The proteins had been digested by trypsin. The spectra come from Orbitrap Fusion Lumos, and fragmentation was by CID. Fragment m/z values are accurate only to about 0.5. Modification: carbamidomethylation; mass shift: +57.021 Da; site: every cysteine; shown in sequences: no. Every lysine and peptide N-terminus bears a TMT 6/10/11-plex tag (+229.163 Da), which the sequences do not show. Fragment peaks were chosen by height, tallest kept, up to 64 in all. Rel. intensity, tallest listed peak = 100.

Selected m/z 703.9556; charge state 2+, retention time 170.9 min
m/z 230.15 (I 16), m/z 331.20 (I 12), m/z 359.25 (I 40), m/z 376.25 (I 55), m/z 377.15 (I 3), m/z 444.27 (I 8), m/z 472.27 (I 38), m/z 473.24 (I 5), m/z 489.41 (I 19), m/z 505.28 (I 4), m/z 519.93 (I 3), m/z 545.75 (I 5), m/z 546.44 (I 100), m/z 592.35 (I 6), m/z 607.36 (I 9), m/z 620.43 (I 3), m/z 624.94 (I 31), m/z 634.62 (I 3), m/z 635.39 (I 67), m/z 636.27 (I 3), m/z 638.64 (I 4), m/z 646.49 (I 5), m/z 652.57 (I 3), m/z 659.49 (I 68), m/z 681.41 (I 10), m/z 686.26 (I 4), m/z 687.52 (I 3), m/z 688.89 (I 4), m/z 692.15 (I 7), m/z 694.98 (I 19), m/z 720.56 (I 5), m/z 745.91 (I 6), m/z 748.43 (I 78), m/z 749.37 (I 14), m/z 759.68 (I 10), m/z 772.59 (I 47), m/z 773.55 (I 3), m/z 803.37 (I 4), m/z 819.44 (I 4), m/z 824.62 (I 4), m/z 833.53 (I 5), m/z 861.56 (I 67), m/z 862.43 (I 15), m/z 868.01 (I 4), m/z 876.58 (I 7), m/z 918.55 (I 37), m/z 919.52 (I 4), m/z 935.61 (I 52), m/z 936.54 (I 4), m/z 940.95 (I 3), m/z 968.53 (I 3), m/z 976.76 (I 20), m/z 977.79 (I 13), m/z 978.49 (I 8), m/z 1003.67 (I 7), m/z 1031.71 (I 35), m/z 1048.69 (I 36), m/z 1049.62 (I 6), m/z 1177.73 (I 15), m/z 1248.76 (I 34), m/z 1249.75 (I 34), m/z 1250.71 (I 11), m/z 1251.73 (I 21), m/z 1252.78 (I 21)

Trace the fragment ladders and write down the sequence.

A precursor at m/z 703.9556 with charge 2+ means a neutral mass of 1405.897 Da.

y series, C-terminal end first, starting from the mass of water plus a proton (19.018):
y1 376.25: +357.23 = K(+229.16)
y2 489.41: +113.16 = L/I
y3 546.44: +57.03 = G
y4 659.49: +113.05 = L/I
y5 772.59: +113.10 = L/I
y6 935.61: +163.02 = Y
y7 1048.69: +113.08 = L/I
From the last y ion up to MH+: 358.21 = E with the terminal +229.16

b ladder from the N-terminus, baseline proton = 1.007:
b1 359.25: +358.24 = E with the terminal +229.16
b2 472.27: +113.02 = L/I
b3 635.39: +163.12 = Y
b4 748.43: +113.04 = L/I
b5 861.56: +113.13 = L/I
b6 918.55: +56.99 = G
b7 1031.71: +113.16 = L/I
From the final b ion to the whole peptide (MH+ minus water): 357.18 = K(+229.16)

The match is the peptide ELYLLGIK. Its calculated mass is 1405.895 Da. Note that the steps do not separate L from I.

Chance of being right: 99%
Assignments:
y3	546.44
b4	748.43
y4	659.49
b5	861.56
b3	635.39
y1	376.25
y6	935.61
y5	772.59
b1	359.25
b2	472.27
b6	918.55
y7	1048.69
b7	1031.71
p-18^2	694.98
y2	489.41
b5+i	862.43
b4+i	749.37
a1	331.20
a3	607.36
a2	444.27
a7	1003.67
y7+i	1049.62
a5	833.53
a4	720.56
b2+i	473.24
b6+i	919.52
y6+i	936.54
y5+i	773.55
b3+i	636.27
y1+i	377.15